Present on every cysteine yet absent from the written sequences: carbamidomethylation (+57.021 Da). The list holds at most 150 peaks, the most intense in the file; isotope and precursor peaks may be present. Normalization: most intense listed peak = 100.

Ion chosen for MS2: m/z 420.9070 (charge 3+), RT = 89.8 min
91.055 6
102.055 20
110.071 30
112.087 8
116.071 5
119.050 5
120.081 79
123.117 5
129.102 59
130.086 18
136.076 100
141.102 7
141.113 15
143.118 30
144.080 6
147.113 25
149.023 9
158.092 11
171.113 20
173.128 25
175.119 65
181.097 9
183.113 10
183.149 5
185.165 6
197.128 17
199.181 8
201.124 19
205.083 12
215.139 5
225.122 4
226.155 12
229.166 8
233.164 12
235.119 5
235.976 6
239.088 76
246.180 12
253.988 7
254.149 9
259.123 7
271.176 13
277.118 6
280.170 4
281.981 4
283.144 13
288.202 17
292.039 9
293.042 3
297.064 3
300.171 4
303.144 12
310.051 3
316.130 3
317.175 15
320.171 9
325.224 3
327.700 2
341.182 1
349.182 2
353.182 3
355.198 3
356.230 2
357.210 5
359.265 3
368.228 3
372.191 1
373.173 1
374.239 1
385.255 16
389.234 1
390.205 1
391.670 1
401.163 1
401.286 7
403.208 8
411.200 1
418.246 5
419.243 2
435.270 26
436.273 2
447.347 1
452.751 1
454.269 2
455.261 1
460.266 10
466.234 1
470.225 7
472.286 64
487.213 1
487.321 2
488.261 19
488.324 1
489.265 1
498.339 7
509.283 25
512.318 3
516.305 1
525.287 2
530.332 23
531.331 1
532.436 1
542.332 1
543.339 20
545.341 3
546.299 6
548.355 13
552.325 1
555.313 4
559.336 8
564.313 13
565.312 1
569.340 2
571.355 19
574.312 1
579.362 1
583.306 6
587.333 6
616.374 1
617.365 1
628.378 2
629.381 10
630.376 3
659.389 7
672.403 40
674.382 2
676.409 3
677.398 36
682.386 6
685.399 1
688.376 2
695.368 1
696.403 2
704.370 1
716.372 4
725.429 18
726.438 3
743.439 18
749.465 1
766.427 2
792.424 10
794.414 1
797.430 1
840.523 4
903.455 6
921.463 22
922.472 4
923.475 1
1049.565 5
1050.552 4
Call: LPKEDLEFLR via the M+1 peak, 0.90
Mods: none; Calculated mass: 1258.6921 Da; Intensity explained: 25%; Bonds covered: 8 of 9; Order not fixed by the main ion series: L1-P2
Peaks accounted for: 102.055 = immonium E | 112.087 = immonium R-NH3 | 120.081 = immonium F | 158.092 = y1-NH3 | 175.119 = y1 | 183.149 = a2 | 271.176 = y2-NH3 | 288.202 = y2 | 355.198 = internal PKE | 372.191 = internal LEF-H2O | 373.173 = internal KED | 390.205 = internal LEF | 418.246 = y3-NH3 | 435.270 = y3 | 436.273 = y3 iso1 | 470.225 = internal PKED | 525.287 = y8(2+) | 546.299 = y4-H2O | 555.313 = a5 | 564.313 = y4 | 565.312 = y4 iso1 | 583.306 = b5 | 659.389 = y5-H2O | 677.398 = y5 | 792.424 = y6 | 903.455 = y7-H2O | 921.463 = y7 | 922.472 = y7 iso1 | 923.475 = y7 iso2 | 1049.565 = y8

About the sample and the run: Source organism: Schistosoma mansoni. Experimental condition: material: male posterior third (back end); time: adult, 45 days after mouse infection; sex: male. Digested with trypsin.